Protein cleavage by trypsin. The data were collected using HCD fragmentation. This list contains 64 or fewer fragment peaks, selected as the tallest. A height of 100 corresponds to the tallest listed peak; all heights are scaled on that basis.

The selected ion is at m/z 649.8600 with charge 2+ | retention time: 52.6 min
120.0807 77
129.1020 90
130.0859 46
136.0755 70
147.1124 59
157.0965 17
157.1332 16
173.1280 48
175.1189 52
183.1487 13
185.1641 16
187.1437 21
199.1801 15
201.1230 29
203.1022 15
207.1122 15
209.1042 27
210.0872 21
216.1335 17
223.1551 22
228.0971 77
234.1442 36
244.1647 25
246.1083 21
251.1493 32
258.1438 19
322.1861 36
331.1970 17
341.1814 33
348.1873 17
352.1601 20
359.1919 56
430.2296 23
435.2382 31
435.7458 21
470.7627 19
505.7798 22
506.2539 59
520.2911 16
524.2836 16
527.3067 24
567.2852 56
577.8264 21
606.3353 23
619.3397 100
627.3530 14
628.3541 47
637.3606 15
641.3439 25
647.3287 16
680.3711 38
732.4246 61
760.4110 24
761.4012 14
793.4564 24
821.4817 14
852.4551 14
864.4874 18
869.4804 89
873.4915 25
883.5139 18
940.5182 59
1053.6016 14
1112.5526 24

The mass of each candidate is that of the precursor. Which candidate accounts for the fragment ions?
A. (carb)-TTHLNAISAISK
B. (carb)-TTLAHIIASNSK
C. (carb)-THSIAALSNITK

The answer is B.

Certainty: high
Ions assigned: 129.1020 [y1-18], 130.0859 [y1-17], 147.1124 [y1], 209.1042 [internal-AH], 216.1335 [y2-18], 223.1551 [internal-HI-28], 228.0971 [b2-18], 234.1442 [y2], 246.1083 [b2], 251.1493 [internal-HI], 322.1861 [internal-LAH], 331.1970 [a3], 341.1814 [b3-18], 348.1873 [y3], 359.1919 [b3], 430.2296 [b4], 470.7627 [y9^2], 506.2539 [y5], 524.2836 [b10-18^2], 527.3067 [y10^2], 567.2852 [b5], 577.8264 [y11^2], 619.3397 [y6], 641.3439 [parent-17^2], 680.3711 [b6], 732.4246 [y7], 793.4564 [b7], 852.4551 [y8-17], 864.4874 [b8], 869.4804 [y8], 940.5182 [y9], 1053.6016 [y10]